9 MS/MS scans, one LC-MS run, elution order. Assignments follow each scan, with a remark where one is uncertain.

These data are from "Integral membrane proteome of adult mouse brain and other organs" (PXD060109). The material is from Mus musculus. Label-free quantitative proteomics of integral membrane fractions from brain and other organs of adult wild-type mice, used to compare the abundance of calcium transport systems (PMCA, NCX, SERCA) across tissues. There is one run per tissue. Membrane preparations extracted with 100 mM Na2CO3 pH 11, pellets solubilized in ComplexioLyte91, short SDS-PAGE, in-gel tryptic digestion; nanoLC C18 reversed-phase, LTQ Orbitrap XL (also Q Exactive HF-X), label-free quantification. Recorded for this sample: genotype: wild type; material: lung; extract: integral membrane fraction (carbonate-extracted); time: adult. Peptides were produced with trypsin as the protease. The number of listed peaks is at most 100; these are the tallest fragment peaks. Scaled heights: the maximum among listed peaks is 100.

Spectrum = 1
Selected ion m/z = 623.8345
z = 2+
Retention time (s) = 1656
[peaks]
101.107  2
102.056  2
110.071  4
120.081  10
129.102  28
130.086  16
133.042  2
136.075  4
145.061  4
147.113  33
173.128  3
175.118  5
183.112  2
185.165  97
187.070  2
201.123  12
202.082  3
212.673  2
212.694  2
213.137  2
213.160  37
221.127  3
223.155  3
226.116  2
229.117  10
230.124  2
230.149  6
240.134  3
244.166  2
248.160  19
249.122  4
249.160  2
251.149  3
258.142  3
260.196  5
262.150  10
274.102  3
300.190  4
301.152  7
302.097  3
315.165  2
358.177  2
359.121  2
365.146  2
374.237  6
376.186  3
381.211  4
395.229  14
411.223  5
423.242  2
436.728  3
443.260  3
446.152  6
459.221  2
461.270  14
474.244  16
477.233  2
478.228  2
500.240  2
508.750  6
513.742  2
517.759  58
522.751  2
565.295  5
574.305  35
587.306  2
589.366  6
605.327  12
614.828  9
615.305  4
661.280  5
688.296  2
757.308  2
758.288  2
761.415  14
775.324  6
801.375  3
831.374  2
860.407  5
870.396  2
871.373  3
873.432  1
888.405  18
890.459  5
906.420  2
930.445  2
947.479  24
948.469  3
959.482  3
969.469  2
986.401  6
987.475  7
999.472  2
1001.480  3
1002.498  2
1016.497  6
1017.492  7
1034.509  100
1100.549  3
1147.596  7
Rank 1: VLSGED[Carbamidomethyl]KSNIK
Estimated confidence: 70%
Fragment assignments:
m/z 1034.51: y9
m/z 185.17: a2
m/z 517.76: y9^2
m/z 213.16: b2
m/z 574.31: y10^2
m/z 147.11: y1
m/z 129.10: y1-H2O
m/z 947.48: y8
m/z 474.24: y8^2
m/z 130.09: y1-NH3
m/z 761.42: y6
m/z 461.27: y4
m/z 201.12: internal LS
m/z 614.83: precursor-H2O^2
m/z 987.48: b9
m/z 1147.60: y10
m/z 1017.49: y9-NH3
m/z 301.15: internal D[Carbamidomethyl]K
m/z 589.37: y5
m/z 508.75: y9-H2O^2
m/z 446.15: internal SGED[Carbamidomethyl]
m/z 1016.50: y9-H2O
m/z 374.24: y3
m/z 565.30: y10-H2O^2
m/z 890.46: y7
m/z 260.20: y2
m/z 300.19: b3
m/z 145.06: internal SG
m/z 381.21: y6^2
m/z 274.10: internal SGE
m/z 1100.55: b10
m/z 959.48: a9
m/z 302.10: internal ED[Carbamidomethyl]
m/z 173.13: internal LS-CO
m/z 443.26: y4-H2O
m/z 202.08: internal SN
m/z 436.73: y7-H2O^2
m/z 183.11: internal LS-H2O
m/z 969.47: b9-H2O
m/z 930.45: y8-NH3
m/z 315.17: internal SNI
m/z 102.06: immonium E
m/z 359.12: internal GED[Carbamidomethyl]
m/z 187.07: internal GE
m/z 101.11: immonium K
m/z 873.43: b8

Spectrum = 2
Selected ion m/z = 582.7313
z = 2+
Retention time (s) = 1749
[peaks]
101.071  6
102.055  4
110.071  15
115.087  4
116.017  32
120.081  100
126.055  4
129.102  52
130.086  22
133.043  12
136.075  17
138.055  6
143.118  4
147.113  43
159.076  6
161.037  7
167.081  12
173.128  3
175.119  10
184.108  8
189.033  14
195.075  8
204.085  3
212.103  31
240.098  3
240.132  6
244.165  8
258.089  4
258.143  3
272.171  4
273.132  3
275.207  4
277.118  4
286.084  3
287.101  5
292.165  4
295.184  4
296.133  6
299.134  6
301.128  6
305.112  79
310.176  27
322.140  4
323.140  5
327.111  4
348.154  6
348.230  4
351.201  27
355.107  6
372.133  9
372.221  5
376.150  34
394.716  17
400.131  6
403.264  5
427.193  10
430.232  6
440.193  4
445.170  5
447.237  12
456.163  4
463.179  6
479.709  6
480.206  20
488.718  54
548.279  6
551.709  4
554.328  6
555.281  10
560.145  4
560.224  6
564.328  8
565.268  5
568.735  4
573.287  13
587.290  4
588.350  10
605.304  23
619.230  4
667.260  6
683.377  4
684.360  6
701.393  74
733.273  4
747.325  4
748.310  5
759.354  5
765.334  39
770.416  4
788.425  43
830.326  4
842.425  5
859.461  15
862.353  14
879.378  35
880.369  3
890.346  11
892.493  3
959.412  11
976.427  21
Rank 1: [Formyl]-C[Carbamidomethyl]PNC[Carbamidomethyl]GTHYK
Estimated confidence: 90%
Theoretical neutral mass: 1163.4488 Da
Explained intensity: 40%
Residues the ladder does not order: none
Fragment assignments:
m/z 488.72: y8^2
m/z 129.10: y1-H2O
m/z 147.11: y1
m/z 765.33: y6
m/z 879.38: y7
m/z 310.18: y2
m/z 605.30: y5
m/z 130.09: y1-NH3
m/z 976.43: y8
m/z 480.21: y8-NH3^2
m/z 136.08: immonium Y
m/z 110.07: immonium H
m/z 862.35: y7-NH3
m/z 189.03: b1
m/z 447.24: y3
m/z 133.04: immonium C(cam)
m/z 959.41: y8-NH3
m/z 372.13: a3
m/z 161.04: a1
m/z 479.71: y8-H2O^2
m/z 296.13: internal GTH
m/z 548.28: y4
m/z 667.26: internal PNC[Carbamidomethyl]GTH
m/z 400.13: b3
m/z 748.31: y6-NH3
m/z 747.33: y6-H2O
m/z 587.29: y5-H2O
m/z 440.19: y7^2
m/z 456.16: internal C[Carbamidomethyl]GTH
m/z 292.17: y2-H2O
m/z 258.09: a2
m/z 286.08: b2

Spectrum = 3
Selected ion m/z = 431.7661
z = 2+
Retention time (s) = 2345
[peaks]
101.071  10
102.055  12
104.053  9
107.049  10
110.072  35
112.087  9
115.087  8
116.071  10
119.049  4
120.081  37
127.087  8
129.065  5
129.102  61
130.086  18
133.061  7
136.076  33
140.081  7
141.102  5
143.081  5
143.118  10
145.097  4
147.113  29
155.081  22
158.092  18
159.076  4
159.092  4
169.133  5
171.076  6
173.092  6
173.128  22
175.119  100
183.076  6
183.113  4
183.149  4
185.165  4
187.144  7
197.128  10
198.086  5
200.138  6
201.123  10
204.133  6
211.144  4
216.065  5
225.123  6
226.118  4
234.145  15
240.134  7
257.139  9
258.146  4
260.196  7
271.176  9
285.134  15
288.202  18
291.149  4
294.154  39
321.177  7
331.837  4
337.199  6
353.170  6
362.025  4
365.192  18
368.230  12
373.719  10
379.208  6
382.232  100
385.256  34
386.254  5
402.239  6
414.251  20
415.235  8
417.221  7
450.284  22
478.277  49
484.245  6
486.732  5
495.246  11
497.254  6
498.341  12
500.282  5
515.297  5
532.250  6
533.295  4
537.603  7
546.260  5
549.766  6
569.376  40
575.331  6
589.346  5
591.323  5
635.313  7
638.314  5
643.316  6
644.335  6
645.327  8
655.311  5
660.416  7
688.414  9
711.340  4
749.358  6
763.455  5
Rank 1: VH[Carbamidomethyl]AIPLR
Estimated confidence: 90%
Theoretical neutral mass: 861.5185 Da
Explained intensity: 46%
Residues the ladder does not order: none
Fragment assignments:
m/z 382.23: y6^2
m/z 175.12: y1
m/z 478.28: b4
m/z 569.38: y5
m/z 294.15: b2
m/z 110.07: immonium H
m/z 385.26: y3
m/z 450.28: a4
m/z 158.09: y1-NH3
m/z 288.20: y2
m/z 365.19: b3
m/z 368.23: y3-NH3
m/z 498.34: y4
m/z 373.72: y6-NH3^2
m/z 688.41: b6
m/z 112.09: immonium R-NH3
m/z 271.18: y2-NH3
m/z 660.42: a6
m/z 379.21: internal H[Carbamidomethyl]AI
m/z 575.33: b5
m/z 337.20: a3
m/z 763.46: y6
m/z 183.15: internal IP-CO
m/z 211.14: internal IP

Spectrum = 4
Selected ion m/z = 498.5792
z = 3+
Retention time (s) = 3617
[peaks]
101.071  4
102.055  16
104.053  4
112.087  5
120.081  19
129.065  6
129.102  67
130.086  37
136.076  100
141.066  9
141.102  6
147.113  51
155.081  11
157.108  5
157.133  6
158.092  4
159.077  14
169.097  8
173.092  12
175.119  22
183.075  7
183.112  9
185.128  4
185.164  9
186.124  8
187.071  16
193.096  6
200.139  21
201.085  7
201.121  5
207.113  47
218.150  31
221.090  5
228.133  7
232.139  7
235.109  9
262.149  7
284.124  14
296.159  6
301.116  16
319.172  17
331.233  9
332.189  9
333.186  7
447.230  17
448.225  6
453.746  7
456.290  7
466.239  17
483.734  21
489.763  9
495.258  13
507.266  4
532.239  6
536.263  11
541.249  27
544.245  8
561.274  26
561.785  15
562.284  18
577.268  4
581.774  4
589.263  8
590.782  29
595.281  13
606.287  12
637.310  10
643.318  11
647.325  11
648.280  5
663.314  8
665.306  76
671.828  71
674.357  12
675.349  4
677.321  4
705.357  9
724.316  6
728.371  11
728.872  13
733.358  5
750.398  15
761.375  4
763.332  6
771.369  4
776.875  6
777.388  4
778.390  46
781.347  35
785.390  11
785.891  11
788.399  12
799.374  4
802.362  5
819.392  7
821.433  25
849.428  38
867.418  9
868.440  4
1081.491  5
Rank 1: EALVDK[Carbamidomethyl]GEEFSGR
Estimated confidence: 85%
Theoretical neutral mass: 1492.7158 Da
Explained intensity: 22%
From protein: Cytochrome P450 2F2 (Cyp2f2, P33267)
Residues the ladder does not order: E1-A2
Fragment assignments:
m/z 781.35: y7
m/z 590.78: y10^2
m/z 541.25: y9^2
m/z 175.12: y1
m/z 483.73: y8^2
m/z 120.08: immonium F
m/z 466.24: y4
m/z 319.17: y3
m/z 102.06: a1
m/z 595.28: y5
m/z 173.09: a2
m/z 647.33: y11^2
m/z 201.09: b2
m/z 232.14: y2
m/z 183.08: b2-H2O
m/z 448.23: y4-H2O
m/z 532.24: y9-H2O^2
m/z 724.32: y6
m/z 763.33: y7-H2O
m/z 296.16: b3-H2O
m/z 1081.49: y9
m/z 112.09: immonium R-NH3
m/z 157.11: y1-H2O
m/z 581.77: y10-H2O^2
m/z 158.09: y1-NH3
m/z 577.27: y5-H2O

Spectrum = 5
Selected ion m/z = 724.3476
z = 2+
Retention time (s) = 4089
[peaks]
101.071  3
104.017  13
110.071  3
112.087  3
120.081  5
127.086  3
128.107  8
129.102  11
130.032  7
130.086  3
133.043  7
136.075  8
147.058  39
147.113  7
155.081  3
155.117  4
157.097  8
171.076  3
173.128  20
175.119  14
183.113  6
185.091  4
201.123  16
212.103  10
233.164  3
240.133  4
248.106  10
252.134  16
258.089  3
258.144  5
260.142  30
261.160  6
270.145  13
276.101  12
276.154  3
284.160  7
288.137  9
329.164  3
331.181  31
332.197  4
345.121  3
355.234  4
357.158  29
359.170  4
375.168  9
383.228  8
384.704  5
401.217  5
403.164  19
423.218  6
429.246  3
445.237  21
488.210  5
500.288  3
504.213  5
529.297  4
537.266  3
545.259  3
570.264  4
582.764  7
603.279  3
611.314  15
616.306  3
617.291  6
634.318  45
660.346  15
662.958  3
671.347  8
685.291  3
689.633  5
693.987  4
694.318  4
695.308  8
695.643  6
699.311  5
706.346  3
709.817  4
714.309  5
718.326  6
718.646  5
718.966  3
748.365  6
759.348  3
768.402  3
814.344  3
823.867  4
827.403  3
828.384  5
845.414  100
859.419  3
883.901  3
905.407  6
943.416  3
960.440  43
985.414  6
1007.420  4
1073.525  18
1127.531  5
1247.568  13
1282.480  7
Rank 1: VTC[Propionamide]IDPNPNFEK
Estimated confidence: 90%
Theoretical neutral mass: 1446.6813 Da
Explained intensity: 45%
Residues the ladder does not order: V1-T2
Fragment assignments:
m/z 845.41: y7
m/z 634.32: y5
m/z 960.44: y8
m/z 357.16: b3-H2O
m/z 173.13: a2
m/z 403.16: internal C[Propionamide]ID
m/z 1073.53: y9
m/z 201.12: b2
m/z 1247.57: y10
m/z 129.10: y1-H2O
m/z 375.17: b3
m/z 147.11: y1
m/z 423.22: y3
m/z 748.37: y6
m/z 617.29: y5-NH3
m/z 183.11: b2-H2O
m/z 120.08: immonium F
m/z 488.21: internal PNFE
m/z 504.21: internal TC[Propionamide]ID
m/z 828.38: y7-NH3
m/z 699.31: internal PNPNFE
m/z 258.14: y2-H2O
m/z 359.17: internal PNF
m/z 570.26: internal PNPNF
m/z 130.09: y1-NH3
m/z 603.28: b5
m/z 276.15: y2
m/z 537.27: y4
m/z 827.40: y7-H2O
m/z 616.31: y5-H2O
m/z 943.42: y8-NH3

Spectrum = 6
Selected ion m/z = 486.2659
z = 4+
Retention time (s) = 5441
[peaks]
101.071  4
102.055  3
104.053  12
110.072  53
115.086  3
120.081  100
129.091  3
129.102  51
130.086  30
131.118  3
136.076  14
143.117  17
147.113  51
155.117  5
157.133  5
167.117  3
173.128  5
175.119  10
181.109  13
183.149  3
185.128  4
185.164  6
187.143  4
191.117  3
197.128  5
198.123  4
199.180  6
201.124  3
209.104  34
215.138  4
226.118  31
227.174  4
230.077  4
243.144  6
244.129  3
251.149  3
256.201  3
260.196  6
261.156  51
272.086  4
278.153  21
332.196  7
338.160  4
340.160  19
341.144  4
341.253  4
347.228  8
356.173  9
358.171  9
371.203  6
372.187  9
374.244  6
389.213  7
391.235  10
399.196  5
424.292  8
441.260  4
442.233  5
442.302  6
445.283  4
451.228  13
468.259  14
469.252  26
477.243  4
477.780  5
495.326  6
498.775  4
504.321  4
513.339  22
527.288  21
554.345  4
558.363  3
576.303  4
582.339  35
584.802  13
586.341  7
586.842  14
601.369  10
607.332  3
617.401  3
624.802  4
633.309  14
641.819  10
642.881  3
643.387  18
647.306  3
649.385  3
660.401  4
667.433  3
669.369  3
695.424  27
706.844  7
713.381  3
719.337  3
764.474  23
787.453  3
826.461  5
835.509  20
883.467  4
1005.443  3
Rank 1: KVITAFNDGLNH[Carbamidomethyl]LDSLK
Estimated confidence: 60%
Lower-ranked matches: KVITAFNDGLNHLD[Carbamidomethyl]SLK [10%]
Fragment assignments, taking the likeliest candidate:
m/z 120.08: immonium F
m/z 110.07: immonium H
m/z 129.10: y1-H2O
m/z 147.11: y1
m/z 130.09: y1-NH3
m/z 513.34: b5
m/z 527.29: y9^2
m/z 643.39: b6-NH3
m/z 633.31: y11-NH3^2
m/z 584.80: y10^2
m/z 641.82: y11^2
m/z 347.23: y3
m/z 424.29: b4-H2O
m/z 706.84: y12-NH3^2
m/z 495.33: b5-H2O
m/z 442.30: b4
m/z 260.20: y2
m/z 442.23: y7^2
m/z 660.40: b6
m/z 883.47: y7
m/z 498.78: y8^2
m/z 341.25: b3
m/z 477.24: y12^3

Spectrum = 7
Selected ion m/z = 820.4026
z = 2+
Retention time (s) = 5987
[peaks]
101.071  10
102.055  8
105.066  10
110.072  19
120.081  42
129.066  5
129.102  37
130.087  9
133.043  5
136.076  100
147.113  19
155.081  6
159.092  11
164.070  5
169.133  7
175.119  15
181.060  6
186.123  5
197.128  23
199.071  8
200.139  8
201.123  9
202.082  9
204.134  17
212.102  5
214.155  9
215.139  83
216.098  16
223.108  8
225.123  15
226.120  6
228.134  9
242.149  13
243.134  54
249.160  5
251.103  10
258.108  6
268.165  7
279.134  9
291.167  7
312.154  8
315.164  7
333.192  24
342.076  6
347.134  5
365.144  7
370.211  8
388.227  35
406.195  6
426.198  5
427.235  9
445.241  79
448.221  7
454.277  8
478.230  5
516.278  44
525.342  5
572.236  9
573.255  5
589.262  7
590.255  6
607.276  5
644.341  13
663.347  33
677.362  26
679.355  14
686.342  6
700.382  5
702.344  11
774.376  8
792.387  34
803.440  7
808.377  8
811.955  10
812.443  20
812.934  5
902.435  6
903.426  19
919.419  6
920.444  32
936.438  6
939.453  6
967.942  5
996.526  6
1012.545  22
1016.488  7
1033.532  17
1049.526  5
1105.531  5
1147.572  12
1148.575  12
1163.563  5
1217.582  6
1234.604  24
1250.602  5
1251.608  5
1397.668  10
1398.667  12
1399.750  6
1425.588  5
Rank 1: not identified

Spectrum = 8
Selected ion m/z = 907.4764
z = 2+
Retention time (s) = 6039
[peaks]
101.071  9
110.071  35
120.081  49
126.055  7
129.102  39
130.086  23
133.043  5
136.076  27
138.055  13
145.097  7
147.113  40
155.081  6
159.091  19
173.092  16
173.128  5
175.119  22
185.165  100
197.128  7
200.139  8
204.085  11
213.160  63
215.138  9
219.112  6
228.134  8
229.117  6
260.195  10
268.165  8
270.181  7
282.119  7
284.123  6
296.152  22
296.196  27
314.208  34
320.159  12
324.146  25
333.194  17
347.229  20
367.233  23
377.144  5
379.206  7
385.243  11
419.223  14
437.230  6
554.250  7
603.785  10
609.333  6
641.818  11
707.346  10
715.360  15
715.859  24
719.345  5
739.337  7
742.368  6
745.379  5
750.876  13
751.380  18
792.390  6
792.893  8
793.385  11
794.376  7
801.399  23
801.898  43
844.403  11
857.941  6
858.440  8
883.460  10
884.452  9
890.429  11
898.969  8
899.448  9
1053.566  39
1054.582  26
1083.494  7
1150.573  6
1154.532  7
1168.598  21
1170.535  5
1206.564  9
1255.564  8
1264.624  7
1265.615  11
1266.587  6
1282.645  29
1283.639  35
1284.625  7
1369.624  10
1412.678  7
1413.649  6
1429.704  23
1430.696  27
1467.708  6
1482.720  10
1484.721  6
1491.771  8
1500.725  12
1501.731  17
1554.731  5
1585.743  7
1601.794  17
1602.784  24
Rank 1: VITAFNDGLNH[Carbamidomethyl]LDSLK
Estimated confidence: 55%
Lower-ranked matches: VITAFNDGLNHLD[Carbamidomethyl]SLK [15%]
Fragment assignments, taking the likeliest candidate:
m/z 185.17: a2
m/z 213.16: b2
m/z 120.08: immonium F
m/z 801.90: y14^2 M+1
m/z 147.11: y1
m/z 129.10: y1-H2O
m/z 1053.57: y9
m/z 110.07: immonium H
m/z 1283.64: y11 M+1
m/z 314.21: b3
m/z 1282.65: y11
m/z 1430.70: y12 M+1
m/z 296.20: b3-H2O
m/z 715.86: y12^2 M+1
m/z 1602.78: y14 M+1
m/z 1429.70: y12
m/z 801.40: y14^2
m/z 367.23: b4-H2O
m/z 130.09: y1-NH3
m/z 1168.60: y10
m/z 347.23: y3
m/z 751.38: y13^2 M+1
m/z 1601.79: y14
m/z 1501.73: y13 M+1
m/z 173.09: internal TA
m/z 715.36: y12^2
m/z 750.88: y13^2
m/z 320.16: internal TAF
m/z 1500.73: y13
m/z 641.82: y11^2
m/z 1265.62: y11-NH3
m/z 385.24: b4
m/z 883.46: y7
m/z 1482.72: y13-H2O
m/z 260.20: y2
m/z 215.14: internal IT
m/z 858.44: y15^2 M+1
m/z 792.89: y14-NH3^2
m/z 228.13: internal LN
m/z 898.97: precursor-NH3^2
m/z 200.14: internal LN-CO
m/z 145.10: internal TA-CO
m/z 1264.62: y11-H2O
m/z 197.13: internal IT-H2O
m/z 1412.68: y12-NH3
m/z 229.12: internal LD
m/z 1150.57: y10-H2O
m/z 1467.71: b13
m/z 742.37: y13-NH3^2
m/z 792.39: y14-H2O^2
m/z 219.11: internal AF
m/z 857.94: y15^2
m/z 155.08: internal TA-H2O
m/z 377.14: internal FND
m/z 1554.73: b14

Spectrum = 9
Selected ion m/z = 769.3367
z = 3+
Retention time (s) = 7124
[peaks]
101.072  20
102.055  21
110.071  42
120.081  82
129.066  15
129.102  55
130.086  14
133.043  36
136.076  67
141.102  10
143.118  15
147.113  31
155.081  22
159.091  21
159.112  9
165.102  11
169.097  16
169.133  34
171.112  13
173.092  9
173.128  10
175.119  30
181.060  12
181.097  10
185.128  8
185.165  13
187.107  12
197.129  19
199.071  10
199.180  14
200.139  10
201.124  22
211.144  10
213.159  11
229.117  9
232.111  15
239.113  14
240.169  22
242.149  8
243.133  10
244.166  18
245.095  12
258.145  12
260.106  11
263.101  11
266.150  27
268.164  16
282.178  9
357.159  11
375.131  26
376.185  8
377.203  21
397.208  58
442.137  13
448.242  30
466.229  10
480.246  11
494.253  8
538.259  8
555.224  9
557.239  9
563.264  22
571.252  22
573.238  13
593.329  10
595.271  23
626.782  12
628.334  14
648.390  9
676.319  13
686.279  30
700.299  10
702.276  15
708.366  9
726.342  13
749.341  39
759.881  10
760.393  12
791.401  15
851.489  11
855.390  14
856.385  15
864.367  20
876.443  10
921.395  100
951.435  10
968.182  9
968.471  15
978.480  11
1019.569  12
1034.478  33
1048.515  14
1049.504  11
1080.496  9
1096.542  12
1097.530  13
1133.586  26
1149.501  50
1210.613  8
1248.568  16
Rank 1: EC[Carbamidomethyl]P[Oxidation]GIEPVC[Carbamidomethyl]VDLGDWDATEK
Estimated confidence: 70%
Fragment assignments:
m/z 921.40: y8
m/z 397.21: internal GIEP
m/z 129.10: y1-H2O
m/z 1149.50: y10
m/z 749.34: y6
m/z 133.04: immonium C(cam)
m/z 1034.48: y9
m/z 147.11: y1
m/z 448.24: y4
m/z 375.13: a3
m/z 563.26: y5
m/z 571.25: internal PVC[Carbamidomethyl]VD
m/z 377.20: y3
m/z 159.09: immonium W
m/z 102.06: a1
m/z 864.37: y7
m/z 1248.57: y11
m/z 702.28: b6
m/z 130.09: y1-NH3
m/z 573.24: b5
m/z 442.14: b4-H2O
m/z 258.15: y2-H2O
m/z 357.16: internal PVC[Carbamidomethyl]
m/z 555.22: b5-H2O